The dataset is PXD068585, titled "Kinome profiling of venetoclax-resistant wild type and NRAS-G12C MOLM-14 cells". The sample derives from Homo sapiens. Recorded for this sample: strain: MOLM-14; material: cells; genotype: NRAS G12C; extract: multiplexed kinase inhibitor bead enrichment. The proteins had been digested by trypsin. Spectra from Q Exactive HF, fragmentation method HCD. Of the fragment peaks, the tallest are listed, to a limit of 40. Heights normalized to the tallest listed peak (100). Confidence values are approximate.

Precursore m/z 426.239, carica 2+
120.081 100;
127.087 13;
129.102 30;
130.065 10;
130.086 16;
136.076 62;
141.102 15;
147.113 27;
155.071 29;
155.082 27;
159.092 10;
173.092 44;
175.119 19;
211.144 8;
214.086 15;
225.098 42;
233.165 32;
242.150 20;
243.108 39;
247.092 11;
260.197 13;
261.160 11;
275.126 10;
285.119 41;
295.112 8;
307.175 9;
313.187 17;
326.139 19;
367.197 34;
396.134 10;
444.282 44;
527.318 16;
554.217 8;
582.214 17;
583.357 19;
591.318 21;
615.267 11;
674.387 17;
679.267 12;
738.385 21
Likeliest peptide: LFM[+15.9949]PSLK, probability 50%; else IFM[+15.9949]PSLK, probability 50%
Neutral mass: 850.463 Da
Interpreted peaks, taking the likeliest candidate:
120.081 100 <F immonium>;
127.087 13 <?>;
129.102 30 <y(1)-H2O>;
130.065 10 <?>;
130.086 16 <y(1)-NH3>;
136.076 62 <?>;
141.102 15 <?>;
147.113 27 <y(1)>;
155.071 29 <?>;
155.082 27 <?>;
159.092 10 <?>;
173.092 44 <?>;
175.119 19 <?>;
211.144 8 <?>;
214.086 15 <?>;
225.098 42 <?>;
233.165 32 <a(2)>;
242.150 20 <?>;
243.108 39 <?>;
247.092 11 <?>;
260.197 13 <y(2)>;
261.160 11 <b(2)>;
275.126 10 <?>;
285.119 41 <?>;
295.112 8 <?>;
307.175 9 <?>;
313.187 17 <?>;
326.139 19 <?>;
367.197 34 <?>;
396.134 10 <?>;
444.282 44 <y(4)>;
527.318 16 <y(5)-CH4SO>;
554.217 8 <?>;
582.214 17 <?>;
583.357 19 <?>;
591.318 21 <y(5)>;
615.267 11 <?>;
674.387 17 <y(6)-CH4SO>;
679.267 12 <?>;
738.385 21 <y(6)>